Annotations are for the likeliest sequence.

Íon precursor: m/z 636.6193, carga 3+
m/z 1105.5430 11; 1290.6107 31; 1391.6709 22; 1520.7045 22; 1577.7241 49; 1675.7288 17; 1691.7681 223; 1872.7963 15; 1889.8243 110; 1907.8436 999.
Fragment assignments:
| m/z | ion |
|---|---|
| 1290.61 | y9 |
| 1391.67 | y10 |
| 1520.70 | y11 |
| 1577.72 | y12 |
| 1691.77 | y13 |
| 1907.84 | precursor |
Ranked matches:
#1 SENGETWK[hydroxyisobutyryl]EHQFDSK (long shot)
Neutral mass: 1906.836 Da

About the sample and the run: The sample derives from Mus musculus. The sample: material: kidney. The protease used was trypsin. These spectra were measured on timsTOF Pro. Multiply charged fragments may be listed at their singly charged m/z, since the data were charge-deconvoluted.